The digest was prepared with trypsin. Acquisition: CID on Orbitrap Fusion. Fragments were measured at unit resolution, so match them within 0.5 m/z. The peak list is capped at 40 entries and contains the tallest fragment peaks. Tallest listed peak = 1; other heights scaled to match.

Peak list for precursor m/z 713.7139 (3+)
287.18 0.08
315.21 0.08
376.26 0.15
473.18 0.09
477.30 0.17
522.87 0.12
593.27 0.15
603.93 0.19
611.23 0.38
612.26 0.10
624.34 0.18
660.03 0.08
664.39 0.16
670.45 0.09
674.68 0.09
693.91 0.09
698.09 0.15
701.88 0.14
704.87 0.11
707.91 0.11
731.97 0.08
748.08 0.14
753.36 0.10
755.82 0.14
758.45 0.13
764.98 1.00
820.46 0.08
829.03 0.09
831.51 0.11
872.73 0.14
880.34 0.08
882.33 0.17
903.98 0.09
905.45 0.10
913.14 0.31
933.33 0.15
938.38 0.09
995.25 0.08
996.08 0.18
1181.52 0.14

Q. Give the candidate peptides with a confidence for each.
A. ATAAPAGAPPQPQDLEFTK[+229.1629] (confidence 99%)

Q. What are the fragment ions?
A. 764.98 -> y11++, 611.23 -> b8+, 913.14 -> y15++, 603.93 -> y8++, 624.34 -> y3+, 882.33 -> b18++, 477.30 -> y2+, 933.33 -> b11+, 593.27 -> b8-H2O+, 376.26 -> y1+, 755.82 -> y11-H2O++, 758.45 -> b16++, 612.26 -> b8+ iso1, 753.36 -> y4+, 903.98 -> y15-H2O++, 693.91 -> b15++, 829.03 -> y13++, 315.21 -> b4+

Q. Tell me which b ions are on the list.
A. b4, b8, b11, b15, b16 and b18.

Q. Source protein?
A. Cytochrome b-c1 complex subunit 2, mitochondrial (UQCRC2, P22695), residues 24 to 42.

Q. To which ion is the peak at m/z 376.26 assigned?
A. m/z: 376.26 | Ion: y1+ | Description: the last residue (K), charge 1+

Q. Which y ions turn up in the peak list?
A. y1, y2, y3, y4, y8, y11, y13 and y15.